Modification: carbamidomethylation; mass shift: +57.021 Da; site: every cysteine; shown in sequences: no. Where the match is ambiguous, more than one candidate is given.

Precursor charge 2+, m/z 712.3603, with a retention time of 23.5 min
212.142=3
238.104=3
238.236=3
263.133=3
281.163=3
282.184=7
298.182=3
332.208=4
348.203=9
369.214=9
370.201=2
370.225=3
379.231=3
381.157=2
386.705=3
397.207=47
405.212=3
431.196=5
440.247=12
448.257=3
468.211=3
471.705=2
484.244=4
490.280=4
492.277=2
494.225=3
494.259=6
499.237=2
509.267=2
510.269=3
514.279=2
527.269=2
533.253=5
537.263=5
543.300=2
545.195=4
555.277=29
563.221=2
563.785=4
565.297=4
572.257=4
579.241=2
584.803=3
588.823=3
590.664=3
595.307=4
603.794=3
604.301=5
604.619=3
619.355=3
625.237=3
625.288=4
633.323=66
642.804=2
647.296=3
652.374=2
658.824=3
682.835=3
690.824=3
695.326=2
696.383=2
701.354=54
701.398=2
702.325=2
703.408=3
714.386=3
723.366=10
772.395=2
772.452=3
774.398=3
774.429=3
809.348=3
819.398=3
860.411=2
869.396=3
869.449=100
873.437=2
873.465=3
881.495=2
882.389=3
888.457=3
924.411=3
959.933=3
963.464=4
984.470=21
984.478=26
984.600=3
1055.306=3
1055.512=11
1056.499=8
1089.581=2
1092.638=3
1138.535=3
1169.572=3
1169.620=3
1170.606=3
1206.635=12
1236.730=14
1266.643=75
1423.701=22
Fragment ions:
ion	m/z
y9	869.45
y13^2	633.32
y7	701.35
PLAD internal	397.21
b6	555.28
y10	984.48
b5	440.25
y11	1055.51
b8	723.37
b4	369.21
PLADP internal	494.26
y6	604.30
b6-H2O	537.26
PLADPA internal	565.30
y12^2	584.80
y8^2	386.71
b10-H2O	873.44
y8	772.40
Ranking:
#1 ASPLADPAPAADTAR (0.99)
Modified residues: none | Formula: C60H98N18O22 | Calculated mass: 1422.7103 Da | Intensity explained: 51% | Bonds covered: 8 of 14 | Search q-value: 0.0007 | Organism: Caulobacter vibrioides | Neutral mass: 1422.706 Da | Order not fixed by the main ion series: A1-S2, A10-R15

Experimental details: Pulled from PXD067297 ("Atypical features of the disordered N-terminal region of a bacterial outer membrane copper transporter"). The sample analysed here came from Caulobacter vibrioides NA1000. Conditions of this sample: strain: NA1000; medium: PYE. The protease here was trypsin. MS/MS acquired on timsTOF Pro.